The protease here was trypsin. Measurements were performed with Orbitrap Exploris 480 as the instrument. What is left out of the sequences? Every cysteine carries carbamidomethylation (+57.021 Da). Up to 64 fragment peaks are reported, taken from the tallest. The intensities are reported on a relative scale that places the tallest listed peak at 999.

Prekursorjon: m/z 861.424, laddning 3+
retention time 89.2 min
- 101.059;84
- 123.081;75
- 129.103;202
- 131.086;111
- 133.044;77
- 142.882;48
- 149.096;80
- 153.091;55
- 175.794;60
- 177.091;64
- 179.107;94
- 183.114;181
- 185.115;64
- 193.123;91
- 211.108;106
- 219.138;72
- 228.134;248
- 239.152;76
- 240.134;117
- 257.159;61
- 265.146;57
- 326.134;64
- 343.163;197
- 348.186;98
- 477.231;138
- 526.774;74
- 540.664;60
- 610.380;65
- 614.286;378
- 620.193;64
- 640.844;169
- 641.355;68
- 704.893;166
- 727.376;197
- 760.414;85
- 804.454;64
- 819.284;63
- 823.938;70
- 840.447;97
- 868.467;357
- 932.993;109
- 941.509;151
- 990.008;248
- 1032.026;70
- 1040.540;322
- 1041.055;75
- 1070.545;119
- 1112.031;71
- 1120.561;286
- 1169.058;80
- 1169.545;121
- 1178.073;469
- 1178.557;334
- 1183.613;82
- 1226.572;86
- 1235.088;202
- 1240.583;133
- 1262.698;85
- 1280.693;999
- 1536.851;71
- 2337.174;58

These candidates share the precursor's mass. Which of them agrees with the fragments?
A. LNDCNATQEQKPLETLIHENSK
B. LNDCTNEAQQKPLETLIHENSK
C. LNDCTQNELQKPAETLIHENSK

B fits best. In terms of matched b and y ions, the counts are 18 for A, 21 for B and 15 for C.

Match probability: 99%
Peak annotations: 348.186 [y3], 477.231 [y4], 614.286 [y5], 727.376 [y6], 840.447 [y7], 941.509 [y8], 1070.545 [y9], 1183.613 [y10], 1280.693 [y11], 640.844 [y11++], 704.893 [y12++], 1536.851 [y13], 868.467 [y15++], 932.993 [y16++], 990.008 [y17++], 1040.540 [y18++], 1120.561 [y19++], 1178.073 [y20++], 1235.088 [y21++], 228.134 [b2], 343.163 [b3], 129.103 [y1-H2O], 526.774 [y9-H2O++], 1262.698 [y11-H2O], 760.414 [y13-NH3++], 823.938 [y14-H2O++], 1032.026 [y18-NH3++], 1112.031 [y19-NH3++], 1169.058 [y20-H2O++], 1169.545 [y20-NH3++], 1226.572 [y21-NH3++], 211.108 [b2-NH3], 326.134 [b3-NH3], 257.159 [int. QK], 133.044 [immonium C(cam)]